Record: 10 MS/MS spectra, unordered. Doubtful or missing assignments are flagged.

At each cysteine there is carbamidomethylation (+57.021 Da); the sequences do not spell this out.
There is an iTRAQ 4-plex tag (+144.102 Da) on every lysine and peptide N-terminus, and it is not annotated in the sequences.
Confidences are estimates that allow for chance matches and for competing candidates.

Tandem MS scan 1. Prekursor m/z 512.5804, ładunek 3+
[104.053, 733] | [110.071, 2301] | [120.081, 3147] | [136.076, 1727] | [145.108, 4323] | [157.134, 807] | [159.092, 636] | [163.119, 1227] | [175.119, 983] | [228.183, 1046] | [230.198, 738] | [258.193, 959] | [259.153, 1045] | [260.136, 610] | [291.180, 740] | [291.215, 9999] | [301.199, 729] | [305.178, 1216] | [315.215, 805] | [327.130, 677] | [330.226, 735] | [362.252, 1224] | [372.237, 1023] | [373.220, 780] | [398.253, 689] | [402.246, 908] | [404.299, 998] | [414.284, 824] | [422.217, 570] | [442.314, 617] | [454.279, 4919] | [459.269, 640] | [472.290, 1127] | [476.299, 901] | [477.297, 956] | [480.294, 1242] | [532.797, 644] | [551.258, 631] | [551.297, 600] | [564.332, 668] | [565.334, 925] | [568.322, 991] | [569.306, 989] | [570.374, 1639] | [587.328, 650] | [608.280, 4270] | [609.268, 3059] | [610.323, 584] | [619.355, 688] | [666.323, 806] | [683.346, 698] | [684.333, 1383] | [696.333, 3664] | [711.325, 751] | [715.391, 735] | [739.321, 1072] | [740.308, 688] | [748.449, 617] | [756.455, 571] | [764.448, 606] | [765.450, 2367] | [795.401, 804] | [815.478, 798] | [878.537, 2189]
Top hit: NYEGMIDN[Deamidated]YK
Certainty: 0.98
Calculated mass: 1534.7217 Da; Intensity explained: 39%; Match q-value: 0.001
Annotation: y1 = 291.215; y2 = 454.279; y3 = 569.306; y4 = 684.333; b1 = 259.153; b2 = 422.217; b3 = 551.258; b4 = 608.280; b5 = 739.321; y3-H2O = 551.297; y4-H2O = 666.323; a5 = 711.325; Imm-M = 104.053; Imm-Y = 136.076; intact tag = 145.108

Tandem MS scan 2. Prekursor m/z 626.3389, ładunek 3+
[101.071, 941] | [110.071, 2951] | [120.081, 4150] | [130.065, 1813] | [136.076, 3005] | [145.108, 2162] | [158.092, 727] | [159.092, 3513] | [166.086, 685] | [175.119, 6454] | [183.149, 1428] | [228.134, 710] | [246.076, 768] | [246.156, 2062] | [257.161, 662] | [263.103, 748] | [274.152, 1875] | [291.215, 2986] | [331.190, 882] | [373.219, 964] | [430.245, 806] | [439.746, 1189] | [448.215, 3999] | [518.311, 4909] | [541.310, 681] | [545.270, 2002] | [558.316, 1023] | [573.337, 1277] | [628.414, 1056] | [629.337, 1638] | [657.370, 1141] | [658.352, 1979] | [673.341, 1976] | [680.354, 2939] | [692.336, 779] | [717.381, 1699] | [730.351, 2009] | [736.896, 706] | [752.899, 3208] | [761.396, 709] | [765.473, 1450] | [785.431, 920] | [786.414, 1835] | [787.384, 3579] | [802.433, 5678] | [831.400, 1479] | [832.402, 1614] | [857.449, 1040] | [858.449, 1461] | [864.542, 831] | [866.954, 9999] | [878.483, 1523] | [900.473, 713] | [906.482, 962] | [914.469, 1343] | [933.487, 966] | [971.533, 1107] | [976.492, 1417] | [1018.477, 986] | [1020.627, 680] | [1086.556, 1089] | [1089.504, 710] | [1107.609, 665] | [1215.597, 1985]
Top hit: unidentified

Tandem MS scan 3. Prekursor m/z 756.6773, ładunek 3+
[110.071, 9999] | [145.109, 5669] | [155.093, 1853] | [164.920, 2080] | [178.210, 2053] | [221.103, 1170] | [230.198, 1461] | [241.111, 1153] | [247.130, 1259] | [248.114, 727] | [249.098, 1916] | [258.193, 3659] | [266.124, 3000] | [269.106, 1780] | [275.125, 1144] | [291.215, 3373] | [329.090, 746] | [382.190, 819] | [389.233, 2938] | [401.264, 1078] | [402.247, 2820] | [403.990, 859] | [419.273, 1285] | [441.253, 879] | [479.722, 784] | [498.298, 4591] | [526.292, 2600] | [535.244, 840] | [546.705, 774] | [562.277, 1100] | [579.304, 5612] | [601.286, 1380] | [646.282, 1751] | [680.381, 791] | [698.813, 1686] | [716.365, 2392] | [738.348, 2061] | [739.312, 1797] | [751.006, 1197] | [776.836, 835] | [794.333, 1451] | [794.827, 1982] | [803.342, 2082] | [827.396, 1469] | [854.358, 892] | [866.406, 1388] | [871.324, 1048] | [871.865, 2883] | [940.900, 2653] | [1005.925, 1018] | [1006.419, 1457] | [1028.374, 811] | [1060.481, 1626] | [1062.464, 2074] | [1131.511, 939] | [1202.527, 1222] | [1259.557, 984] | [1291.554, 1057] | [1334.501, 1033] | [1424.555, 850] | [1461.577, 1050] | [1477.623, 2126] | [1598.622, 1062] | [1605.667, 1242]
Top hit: unknown

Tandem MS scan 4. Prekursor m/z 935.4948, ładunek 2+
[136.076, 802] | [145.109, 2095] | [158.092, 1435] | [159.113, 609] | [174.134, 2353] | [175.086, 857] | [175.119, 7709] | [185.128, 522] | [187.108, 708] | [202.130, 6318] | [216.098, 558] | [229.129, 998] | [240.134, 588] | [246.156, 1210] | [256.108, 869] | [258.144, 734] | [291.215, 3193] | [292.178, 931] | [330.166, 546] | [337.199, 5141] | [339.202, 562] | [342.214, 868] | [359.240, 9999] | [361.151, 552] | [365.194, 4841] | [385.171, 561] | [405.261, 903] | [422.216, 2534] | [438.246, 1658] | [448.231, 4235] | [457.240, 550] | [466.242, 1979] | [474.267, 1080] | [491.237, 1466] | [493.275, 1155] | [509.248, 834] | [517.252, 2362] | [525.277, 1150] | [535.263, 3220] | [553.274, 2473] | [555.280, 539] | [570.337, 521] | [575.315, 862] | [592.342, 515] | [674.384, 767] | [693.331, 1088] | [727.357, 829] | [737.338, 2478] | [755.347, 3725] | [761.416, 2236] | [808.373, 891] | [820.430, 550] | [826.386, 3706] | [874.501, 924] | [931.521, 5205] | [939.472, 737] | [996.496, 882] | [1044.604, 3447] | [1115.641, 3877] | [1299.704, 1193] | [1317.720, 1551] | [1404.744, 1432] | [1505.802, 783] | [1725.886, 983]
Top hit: GYTSW[Oxidation]AIGLSVTDLAR
Certainty: 0.90
Calculated mass: 1868.9754 Da; Intensity explained: 83%; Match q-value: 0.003
Annotation: y1 = 175.119; y2 = 246.156; y3 = 359.240; y4 = 474.267; y5 = 575.315; y6 = 674.384; y7 = 761.416; y8 = 874.501; y9 = 931.521; y10 = 1044.604; y11 = 1115.641; y12 = 1317.720; y13 = 1404.744; y14 = 1505.802; b1 = 202.130; b2 = 365.194; b3 = 466.242; b4 = 553.274; b5 = 755.347; b6 = 826.386; b7 = 939.472; b8 = 996.496; y1-NH3 = 158.092; y2-NH3 = 229.129; y3-NH3 = 342.214; y4-NH3 = 457.240; y12-H2O = 1299.704; b3-H2O = 448.231; b4-H2O = 535.263; b5-H2O = 737.338; b6-H2O = 808.373; a1 = 174.134; a2 = 337.199; a3 = 438.246; a4 = 525.277; a5 = 727.357; int SV-CO = 159.113; int AI = 185.128; int SV = 187.108; int GLS-H2O = 240.134; int GLS = 258.144; int TDL = 330.166; int SW[Oxidation]A = 361.151; Imm-Y = 136.076; intact tag = 145.109

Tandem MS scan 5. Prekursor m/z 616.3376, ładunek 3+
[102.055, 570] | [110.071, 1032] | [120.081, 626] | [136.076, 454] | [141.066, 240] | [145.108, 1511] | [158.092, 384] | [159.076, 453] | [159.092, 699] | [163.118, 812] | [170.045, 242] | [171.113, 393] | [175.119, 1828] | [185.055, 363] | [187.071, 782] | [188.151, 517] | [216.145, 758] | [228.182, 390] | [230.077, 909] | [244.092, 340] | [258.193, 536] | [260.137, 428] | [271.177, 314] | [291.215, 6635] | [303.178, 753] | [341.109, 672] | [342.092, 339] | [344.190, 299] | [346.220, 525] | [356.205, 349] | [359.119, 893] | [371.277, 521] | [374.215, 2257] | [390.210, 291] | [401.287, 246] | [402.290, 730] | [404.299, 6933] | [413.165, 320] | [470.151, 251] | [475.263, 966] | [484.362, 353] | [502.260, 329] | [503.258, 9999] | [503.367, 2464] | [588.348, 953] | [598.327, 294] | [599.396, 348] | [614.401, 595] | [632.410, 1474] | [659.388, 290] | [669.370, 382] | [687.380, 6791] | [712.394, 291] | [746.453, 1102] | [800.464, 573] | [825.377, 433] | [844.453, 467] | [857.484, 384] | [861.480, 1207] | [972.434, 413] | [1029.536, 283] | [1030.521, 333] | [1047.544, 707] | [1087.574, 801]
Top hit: ASAELALGEN[Deamidated]NEVLK
Certainty: 0.85
Alternative assignments: ASAELALGENN[Deamidated]EVLK (0.15)
Calculated mass: 1845.9927 Da; Intensity explained: 78%
Annotation for the leading candidate: y1 = 291.215; y2 = 404.299; y3 = 503.367; y4 = 632.410; y5 = 746.453; y6 = 861.480; y8 = 1047.544; b1 = 216.145; b2 = 303.178; b3 = 374.215; b4 = 503.258; b6 = 687.380; b7 = 800.464; b8 = 857.484; y4-H2O = 614.401; y6-NH3 = 844.453; y8-H2O = 1029.536; y8-NH3 = 1030.521; b3-H2O = 356.205; b5-H2O = 598.327; b6-H2O = 669.370; a1 = 188.151; a3 = 346.220; a4 = 475.263; a6 = 659.388; int SA-H2O = 141.066; int SA = 159.076; int LG = 171.113; int GE = 187.071; int N[Deamidated]N = 230.077; int NE = 244.092; int EN[Deamidated]N-H2O = 341.109; int EN[Deamidated]N = 359.119; Imm-E = 102.055; intact tag = 145.108

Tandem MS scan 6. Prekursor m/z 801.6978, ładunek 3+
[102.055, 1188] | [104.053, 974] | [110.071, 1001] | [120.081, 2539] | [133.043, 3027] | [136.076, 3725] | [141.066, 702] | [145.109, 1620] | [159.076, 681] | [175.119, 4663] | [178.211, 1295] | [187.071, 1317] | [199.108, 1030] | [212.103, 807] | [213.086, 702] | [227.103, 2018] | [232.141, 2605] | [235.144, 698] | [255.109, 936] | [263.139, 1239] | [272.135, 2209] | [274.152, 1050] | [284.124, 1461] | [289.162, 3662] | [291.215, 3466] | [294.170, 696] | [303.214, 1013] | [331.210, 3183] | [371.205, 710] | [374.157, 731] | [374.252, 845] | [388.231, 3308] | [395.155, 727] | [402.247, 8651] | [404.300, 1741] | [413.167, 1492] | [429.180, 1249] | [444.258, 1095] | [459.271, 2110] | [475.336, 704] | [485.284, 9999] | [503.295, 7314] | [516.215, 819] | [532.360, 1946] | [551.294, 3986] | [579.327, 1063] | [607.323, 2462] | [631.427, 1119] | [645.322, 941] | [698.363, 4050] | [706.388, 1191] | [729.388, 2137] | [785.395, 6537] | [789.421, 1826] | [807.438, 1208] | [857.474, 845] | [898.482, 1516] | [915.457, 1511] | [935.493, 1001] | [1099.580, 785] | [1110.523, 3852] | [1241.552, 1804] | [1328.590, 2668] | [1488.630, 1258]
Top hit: SVATPEGECSMD[Dehydrated]DLSFYVNR
Certainty: 0.45
Alternative assignments: SVATPEGECSMDD[Dehydrated]LSFYVNR (0.45)
Annotation for the leading candidate: y1 = 175.119; y2 = 289.162; y3 = 388.231; y4 = 551.294; y5 = 698.363; y6 = 785.395; y7 = 898.482; y9 = 1110.523; y10 = 1241.552; y11 = 1328.590; y12 = 1488.630; b1 = 232.141; b2 = 331.210; b3 = 402.247; b4 = 503.295; b6 = 729.388; b8 = 915.457; y2-NH3 = 272.135; y3-NH3 = 371.205; b4-H2O = 485.284; a2 = 303.214; a3 = 374.252; int EG-CO = 159.076; int EG = 187.071; int TP = 199.108; int PE = 227.103; int YV-CO = 235.144; int YV = 263.139; int PEG = 284.124; int PEGE = 413.167; Imm-E = 102.055; Imm-M = 104.053; Imm-F = 120.081; Imm-C(cam) = 133.043; Imm-Y = 136.076; intact tag = 145.109

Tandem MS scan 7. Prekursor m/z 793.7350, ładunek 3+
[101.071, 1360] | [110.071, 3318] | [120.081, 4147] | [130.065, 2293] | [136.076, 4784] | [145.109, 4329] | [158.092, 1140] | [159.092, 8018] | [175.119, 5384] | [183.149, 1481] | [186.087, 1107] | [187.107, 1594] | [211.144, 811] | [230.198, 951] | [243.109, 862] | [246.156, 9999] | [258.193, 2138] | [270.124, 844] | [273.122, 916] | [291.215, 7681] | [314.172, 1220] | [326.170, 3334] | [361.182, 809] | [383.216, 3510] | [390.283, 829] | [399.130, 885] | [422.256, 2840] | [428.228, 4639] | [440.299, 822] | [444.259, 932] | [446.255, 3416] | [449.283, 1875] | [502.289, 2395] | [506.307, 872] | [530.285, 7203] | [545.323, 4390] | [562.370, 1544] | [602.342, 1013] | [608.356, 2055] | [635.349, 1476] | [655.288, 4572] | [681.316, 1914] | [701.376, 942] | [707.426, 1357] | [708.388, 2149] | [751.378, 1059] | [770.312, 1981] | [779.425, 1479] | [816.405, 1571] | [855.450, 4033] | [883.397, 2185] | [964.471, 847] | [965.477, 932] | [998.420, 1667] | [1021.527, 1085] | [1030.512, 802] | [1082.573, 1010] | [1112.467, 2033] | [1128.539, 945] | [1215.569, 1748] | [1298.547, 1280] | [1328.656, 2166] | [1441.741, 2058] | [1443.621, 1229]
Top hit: GLMVYANQVASDMM[Oxidation]VSVMK isolated at M+1
Certainty: 0.65
Alternative assignments: GLMVYANQVASDM[Oxidation]MVSVMK isolated at M+1 (0.35)
Annotation for the leading candidate: y1 = 291.215; y2 = 422.256; y4 = 608.356; y5 = 707.426; b3 = 446.255; b4 = 545.323; b5 = 708.388; b6 = 779.425; b8 = 1021.527; Imm-Q = 101.071; Imm-Y = 136.076; intact tag = 145.109

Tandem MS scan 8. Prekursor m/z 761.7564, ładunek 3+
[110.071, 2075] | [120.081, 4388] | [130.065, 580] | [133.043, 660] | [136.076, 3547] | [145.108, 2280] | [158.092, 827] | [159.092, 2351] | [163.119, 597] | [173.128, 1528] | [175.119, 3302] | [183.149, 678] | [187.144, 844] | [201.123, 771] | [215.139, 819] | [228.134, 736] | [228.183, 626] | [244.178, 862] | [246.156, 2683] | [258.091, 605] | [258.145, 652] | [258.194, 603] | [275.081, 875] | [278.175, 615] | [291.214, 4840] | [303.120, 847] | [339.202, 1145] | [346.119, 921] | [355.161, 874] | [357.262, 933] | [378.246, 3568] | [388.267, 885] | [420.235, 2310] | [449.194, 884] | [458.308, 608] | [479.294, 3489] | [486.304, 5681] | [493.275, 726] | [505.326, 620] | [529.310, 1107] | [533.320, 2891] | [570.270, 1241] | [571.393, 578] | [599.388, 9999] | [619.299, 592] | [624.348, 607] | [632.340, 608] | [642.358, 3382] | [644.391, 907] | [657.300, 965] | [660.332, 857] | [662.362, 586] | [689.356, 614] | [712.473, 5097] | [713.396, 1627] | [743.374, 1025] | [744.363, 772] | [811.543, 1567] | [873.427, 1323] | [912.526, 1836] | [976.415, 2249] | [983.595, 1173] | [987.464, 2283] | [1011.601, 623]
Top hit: VLELIVN[Deamidated]GISINCAYTSK
Certainty: 0.90
Calculated mass: 2282.2436 Da; Intensity explained: 56%
Annotation: y1 = 291.214; y2 = 378.246; y3 = 479.294; y4 = 642.358; y5 = 713.396; y6 = 873.427; y7 = 987.464; b1 = 244.178; b2 = 357.262; b3 = 486.304; b4 = 599.388; b5 = 712.473; b6 = 811.543; b8 = 983.595; y4-H2O = 624.348; a3 = 458.308; a4 = 571.393; int IS-CO = 173.128; int IS = 201.123; int IN = 228.134; int GIS = 258.145; int NC = 275.081; int NCA = 346.119; Imm-C(cam) = 133.043; Imm-Y = 136.076; intact tag = 145.108

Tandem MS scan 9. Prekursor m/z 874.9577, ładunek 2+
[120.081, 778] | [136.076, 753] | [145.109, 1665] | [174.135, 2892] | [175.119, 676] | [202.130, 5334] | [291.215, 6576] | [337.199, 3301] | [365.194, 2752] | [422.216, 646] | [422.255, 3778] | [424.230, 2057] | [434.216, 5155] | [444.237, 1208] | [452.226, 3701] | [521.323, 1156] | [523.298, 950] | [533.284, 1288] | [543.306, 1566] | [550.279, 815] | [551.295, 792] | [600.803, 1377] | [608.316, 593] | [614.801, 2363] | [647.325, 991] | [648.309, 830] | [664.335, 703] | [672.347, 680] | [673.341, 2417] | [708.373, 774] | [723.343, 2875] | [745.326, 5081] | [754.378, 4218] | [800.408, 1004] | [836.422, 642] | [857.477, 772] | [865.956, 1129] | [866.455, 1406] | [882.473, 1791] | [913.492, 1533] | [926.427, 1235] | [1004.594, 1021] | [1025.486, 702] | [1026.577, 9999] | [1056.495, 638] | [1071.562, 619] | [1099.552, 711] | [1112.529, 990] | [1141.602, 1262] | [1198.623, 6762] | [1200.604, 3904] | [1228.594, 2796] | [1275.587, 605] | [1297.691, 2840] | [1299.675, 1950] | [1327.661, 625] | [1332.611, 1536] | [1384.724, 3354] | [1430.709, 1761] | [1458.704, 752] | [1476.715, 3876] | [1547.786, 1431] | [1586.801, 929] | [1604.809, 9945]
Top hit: GYSVGDLLQEVMK with a sodium ion in place of a proton (+21.982 Da); the site is not settled
Certainty: 0.90
Annotation: y1 = 291.215; y2 = 422.255; y3 = 521.323; y4 = 672.347; y5 = 800.408; y6 = 913.492; y7 = 1026.577; y8 = 1141.602; y9 = 1198.623; y10 = 1297.691; y11 = 1384.724; y12 = 1547.786; b1 = 202.130; b2 = 365.194; b3 = 452.226; b4 = 551.295; b5 = 608.316; b6 = 723.343; b7 = 836.422; b10 = 1228.594; b11 = 1327.661; b12 = 1458.704; b3-H2O = 434.216; b4-H2O = 533.284; a1 = 174.135; a2 = 337.199; a3 = 424.230; a4 = 523.298; a10 = 1200.604; a11 = 1299.675; a12 = 1430.709; precursor-H2O++ = 865.956; Imm-Y = 136.076; intact tag = 145.109; precursor-H2O++ isotope = 866.455

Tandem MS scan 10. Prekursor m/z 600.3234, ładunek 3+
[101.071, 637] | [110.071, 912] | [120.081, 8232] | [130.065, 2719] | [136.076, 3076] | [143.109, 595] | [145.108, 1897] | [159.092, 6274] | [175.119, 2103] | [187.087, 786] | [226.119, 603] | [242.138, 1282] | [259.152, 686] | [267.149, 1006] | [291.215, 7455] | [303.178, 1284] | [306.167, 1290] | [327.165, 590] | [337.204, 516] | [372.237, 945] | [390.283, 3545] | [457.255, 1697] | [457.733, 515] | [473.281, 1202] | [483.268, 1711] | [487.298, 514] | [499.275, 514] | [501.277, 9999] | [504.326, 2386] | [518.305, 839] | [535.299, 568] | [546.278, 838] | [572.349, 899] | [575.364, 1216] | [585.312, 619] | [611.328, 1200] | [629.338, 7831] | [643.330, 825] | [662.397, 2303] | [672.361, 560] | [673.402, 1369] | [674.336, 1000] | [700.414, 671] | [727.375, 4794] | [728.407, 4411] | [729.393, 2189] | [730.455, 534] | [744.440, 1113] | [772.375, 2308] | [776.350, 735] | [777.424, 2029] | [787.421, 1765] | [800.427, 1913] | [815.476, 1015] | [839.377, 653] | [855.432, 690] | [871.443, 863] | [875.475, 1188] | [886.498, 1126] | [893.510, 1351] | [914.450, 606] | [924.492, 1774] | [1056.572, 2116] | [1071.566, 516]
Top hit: NLEPEWAAAAT[Dehydrated]EVK
Certainty: 0.65
Alternative assignments: NLEPEWAAAATE[Dehydrated]VK (0.25)
Annotation for the leading candidate: y1 = 291.215; y2 = 390.283; y5 = 673.402; y5++ = 337.204; y6 = 744.440; y7 = 815.476; b1 = 259.152; b2 = 372.237; b3 = 501.277; b5 = 727.375; b3-H2O = 483.268; a3 = 473.281; int AAT[Dehydrated] = 226.119; Imm-W = 159.092; intact tag = 145.108

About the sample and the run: The analysed material came from Mus musculus. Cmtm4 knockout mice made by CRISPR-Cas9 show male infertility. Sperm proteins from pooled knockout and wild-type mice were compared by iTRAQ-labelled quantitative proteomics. Recorded for this sample: material: sperm; itraq mix: Cmtm4 knockout and wild type. Protease for the digest: trypsin. The instrument was Q Exactive.